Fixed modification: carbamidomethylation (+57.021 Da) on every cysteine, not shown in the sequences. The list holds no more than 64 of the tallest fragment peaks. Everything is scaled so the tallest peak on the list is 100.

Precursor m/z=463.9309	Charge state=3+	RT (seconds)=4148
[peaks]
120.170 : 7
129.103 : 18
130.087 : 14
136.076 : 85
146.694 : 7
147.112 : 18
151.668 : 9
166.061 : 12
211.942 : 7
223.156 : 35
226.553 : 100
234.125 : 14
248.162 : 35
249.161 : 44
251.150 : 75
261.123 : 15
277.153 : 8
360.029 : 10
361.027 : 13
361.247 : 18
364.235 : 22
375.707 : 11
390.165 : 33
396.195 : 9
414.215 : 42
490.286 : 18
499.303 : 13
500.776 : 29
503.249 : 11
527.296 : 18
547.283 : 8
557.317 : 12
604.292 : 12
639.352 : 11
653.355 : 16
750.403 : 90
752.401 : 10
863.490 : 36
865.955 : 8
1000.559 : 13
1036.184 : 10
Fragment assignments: 129.10 -> y1-H2O+; 130.09 -> y1-NH3+; 136.08 -> immonium Y; 147.11 -> y1+; 223.16 -> int. LH-CO; 248.16 -> y2+; 249.16 -> a2+; 251.15 -> int. LH; 261.12 -> int. PY; 277.15 -> b2+; 361.25 -> y3+; 364.24 -> int. LHL; 375.71 -> y6++; 390.17 -> int. PYE; 414.22 -> int. YLH; 490.29 -> y4+; 499.30 -> a4+; 500.78 -> y8++; 503.25 -> int. LPYE; 527.30 -> b4+; 557.32 -> y9++; 653.36 -> y5+; 750.40 -> y6+; 863.49 -> y7+; 1000.56 -> y8+
Best match: LYLHLPYEITK
Estimated confidence: confident, 99%
Modifications: none
Intensity explained: 75%
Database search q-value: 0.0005
Organism: Fervidobacterium gondwanense
Residues the ladder does not order: L1-Y2

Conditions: Species sampled: Fervidobacterium gondwanense DSM 13020. Sample details: strain: DSM 13020; genome: CP126501. Digest: trypsin. Mass spectrometer used: Orbitrap Exploris 480.